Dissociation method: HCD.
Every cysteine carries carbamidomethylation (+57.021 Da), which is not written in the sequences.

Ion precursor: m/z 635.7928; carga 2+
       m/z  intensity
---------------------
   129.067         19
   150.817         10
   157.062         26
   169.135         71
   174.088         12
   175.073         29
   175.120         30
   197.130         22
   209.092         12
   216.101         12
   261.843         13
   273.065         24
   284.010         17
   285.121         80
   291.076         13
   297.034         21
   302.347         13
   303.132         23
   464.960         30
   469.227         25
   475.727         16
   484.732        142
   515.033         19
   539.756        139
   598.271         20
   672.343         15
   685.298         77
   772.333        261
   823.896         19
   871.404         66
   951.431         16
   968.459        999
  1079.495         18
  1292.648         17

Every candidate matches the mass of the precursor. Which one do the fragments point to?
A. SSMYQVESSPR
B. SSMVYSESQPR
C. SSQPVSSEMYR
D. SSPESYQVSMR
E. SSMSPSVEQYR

Answer: C
Matching the b and y ions to the spectrum gives 2 for A, 2 for B, 10 for C, 2 for D and 2 for E.

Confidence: 99%
Ion assignments: 175.120 = y(1); 469.227 = y(3); 598.271 = y(4); 685.298 = y(5); 772.333 = y(6); 871.404 = y(7); 968.459 = y(8); 484.732 = y(8)^2; 175.073 = b(2); 303.132 = b(3); 951.431 = y(8)-NH3; 475.727 = y(8)-H2O^2; 1079.495 = y(9)-NH3; 539.756 = y(9)-H2O^2; 157.062 = b(2)-H2O; 285.121 = b(3)-H2O; 169.135 = internal PV-CO; 197.130 = internal PV; 216.101 = internal SQ